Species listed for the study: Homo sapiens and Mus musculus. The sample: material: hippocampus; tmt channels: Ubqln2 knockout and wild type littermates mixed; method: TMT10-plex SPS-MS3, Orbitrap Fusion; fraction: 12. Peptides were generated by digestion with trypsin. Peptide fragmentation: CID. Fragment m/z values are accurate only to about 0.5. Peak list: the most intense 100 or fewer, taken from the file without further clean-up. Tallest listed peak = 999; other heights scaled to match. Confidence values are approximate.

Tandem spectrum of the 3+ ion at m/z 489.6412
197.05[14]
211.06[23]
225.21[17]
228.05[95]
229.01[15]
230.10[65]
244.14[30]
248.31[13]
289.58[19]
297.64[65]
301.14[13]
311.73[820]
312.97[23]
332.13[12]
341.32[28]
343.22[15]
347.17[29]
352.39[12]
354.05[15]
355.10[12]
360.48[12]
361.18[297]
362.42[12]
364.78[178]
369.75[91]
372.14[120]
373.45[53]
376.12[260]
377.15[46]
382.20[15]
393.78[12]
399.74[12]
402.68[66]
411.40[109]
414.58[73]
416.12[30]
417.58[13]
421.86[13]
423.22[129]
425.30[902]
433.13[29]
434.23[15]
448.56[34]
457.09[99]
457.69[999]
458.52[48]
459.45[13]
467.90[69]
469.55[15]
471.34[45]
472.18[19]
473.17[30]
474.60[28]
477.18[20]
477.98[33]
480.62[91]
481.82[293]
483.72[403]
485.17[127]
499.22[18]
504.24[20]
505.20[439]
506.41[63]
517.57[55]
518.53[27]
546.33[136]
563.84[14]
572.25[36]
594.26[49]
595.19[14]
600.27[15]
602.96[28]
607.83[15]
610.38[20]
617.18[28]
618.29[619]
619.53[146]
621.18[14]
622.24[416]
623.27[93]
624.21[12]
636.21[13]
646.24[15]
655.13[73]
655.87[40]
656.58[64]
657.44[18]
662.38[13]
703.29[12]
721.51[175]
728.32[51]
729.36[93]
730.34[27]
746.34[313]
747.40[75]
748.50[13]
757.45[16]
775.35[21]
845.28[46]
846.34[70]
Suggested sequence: (+229.16)-AALHVQLEK(+229.16) [0.99]
Modified residues: a TMT 6/10/11-plex tag on the N-terminus and a TMT 6/10/11-plex tag on K9; Elemental formula: C61[13C]8H117N15[15N]2O17; Calculated mass: 1465.9022 Da; Error: -0.3 ppm; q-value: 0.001; Organism: Mus musculus; Precursor neutral mass: 1465.902 Da; Residues the ladder does not order: A1-A2
Labelled peaks: b4(2+) (311.73) | b5(2+) (361.18) | y4-H2O(2+) (364.78) | b2 (372.14) | y1 (376.12) | y1 iso1 (377.15) | y5(2+) (423.22) | b6(2+) (425.30) | b7(2+) (481.82) | precursor-H2O(3+) (483.72) | b3 (485.17) | y2 (505.20) | b8(2+) (546.33) | y3 (618.29) | b4 (622.24) | b4 iso1 (623.27) | y4-NH3 (729.36) | y4-NH3 iso1 (730.34) | y4 (746.34) | y4 iso1 (747.40)